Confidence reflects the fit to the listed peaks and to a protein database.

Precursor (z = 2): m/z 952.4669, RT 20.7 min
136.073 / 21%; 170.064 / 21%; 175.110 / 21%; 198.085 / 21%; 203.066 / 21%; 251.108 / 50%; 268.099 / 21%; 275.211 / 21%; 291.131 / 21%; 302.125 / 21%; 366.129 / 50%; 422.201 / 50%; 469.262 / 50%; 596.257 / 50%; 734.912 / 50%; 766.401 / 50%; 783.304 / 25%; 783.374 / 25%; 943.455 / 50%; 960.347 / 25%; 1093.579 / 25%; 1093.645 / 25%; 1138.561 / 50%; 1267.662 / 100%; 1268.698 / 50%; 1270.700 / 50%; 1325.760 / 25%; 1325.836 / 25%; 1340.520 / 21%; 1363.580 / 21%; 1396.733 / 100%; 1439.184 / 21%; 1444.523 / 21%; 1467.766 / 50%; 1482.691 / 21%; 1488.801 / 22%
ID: YSDAAESSLTQLDTFKK
Assignment confidence: high, 90%
Chemical formula: C83H130N20O31; Intensity explained: 23%; Bonds covered: 4 of 16; Precursor neutral mass: 1902.919 Da
Annotated peaks: immonium Y (136.073), y2+ (275.211), b3+ (366.129), prec-H2O++ (943.455), y12+ (1396.733), y13+ (1467.766)

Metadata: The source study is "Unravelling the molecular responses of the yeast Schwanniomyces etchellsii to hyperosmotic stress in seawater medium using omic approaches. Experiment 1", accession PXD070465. The sample: organism: Schwanniomyces etchellsii; strain: CECT 11406; material: yeast cells. Digestion enzyme: trypsin. Spectra from TripleTOF 6600+.